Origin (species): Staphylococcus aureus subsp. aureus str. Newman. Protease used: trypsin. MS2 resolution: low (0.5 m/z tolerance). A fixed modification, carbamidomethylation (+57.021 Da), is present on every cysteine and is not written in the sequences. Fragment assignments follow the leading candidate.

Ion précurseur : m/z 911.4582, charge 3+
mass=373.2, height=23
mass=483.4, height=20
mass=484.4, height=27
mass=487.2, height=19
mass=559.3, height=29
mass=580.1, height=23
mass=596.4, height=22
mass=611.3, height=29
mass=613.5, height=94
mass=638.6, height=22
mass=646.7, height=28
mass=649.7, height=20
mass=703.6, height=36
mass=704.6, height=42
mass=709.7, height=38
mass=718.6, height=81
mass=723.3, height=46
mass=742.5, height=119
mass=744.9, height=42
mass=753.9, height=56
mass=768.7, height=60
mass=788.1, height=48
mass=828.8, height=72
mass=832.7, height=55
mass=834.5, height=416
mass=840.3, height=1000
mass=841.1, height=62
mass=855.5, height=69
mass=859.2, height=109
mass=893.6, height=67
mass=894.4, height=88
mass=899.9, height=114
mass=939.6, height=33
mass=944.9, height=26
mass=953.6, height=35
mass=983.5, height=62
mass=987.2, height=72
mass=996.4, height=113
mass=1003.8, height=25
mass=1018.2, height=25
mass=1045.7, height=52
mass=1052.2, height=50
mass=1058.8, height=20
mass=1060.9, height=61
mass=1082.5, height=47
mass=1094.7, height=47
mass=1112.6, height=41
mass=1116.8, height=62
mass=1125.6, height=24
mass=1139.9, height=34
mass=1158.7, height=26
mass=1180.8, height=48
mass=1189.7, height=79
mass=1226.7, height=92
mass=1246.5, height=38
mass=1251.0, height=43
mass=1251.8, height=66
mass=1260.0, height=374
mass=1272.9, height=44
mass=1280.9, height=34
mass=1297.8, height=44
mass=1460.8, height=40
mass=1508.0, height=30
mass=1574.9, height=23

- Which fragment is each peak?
  484.4 [y4] | 613.5 [y5 +E] | 742.5 [y6 +E] | 855.5 [y7 +L] | 983.5 [y8 +Q] | 1112.6 [y9 +E] | 1226.7 [y10 +N] | 1297.8 [y11 +A] | 1460.8 [y12 +Y] | 1574.9 [y13 +N] | 788.1 [y13++] | 894.4 [y15++ +VL] | 1260.0 [y21++] | 840.3 [y21+++] | 703.6 [b6] | 832.7 [b7 +E] | 1045.7 [b9 +NV] | 1158.7 [b10 +L] | 580.1 [b10++] | 1272.9 [b11 +N] | 718.6 [b12++ +Y] | 753.9 [b13++ +A] | 939.6 [b16++ +NEQ] | 996.4 [b17++ +L] | 596.4 [y5-NH3] | 1094.7 [y9-H2O] | 834.5 [y21-H2O+++]

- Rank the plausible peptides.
  LTPPR(+10)QENVLNYANEQLEEQNSK(+8) (high)

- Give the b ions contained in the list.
  b6, b7, b9, b10, b11, b12, b13, b16 and b17.

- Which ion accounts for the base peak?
  The peak at m/z 840.3 is y21+++: the last 21 residues (PPRQENVLNYANEQLEEQNSK), charge 3+.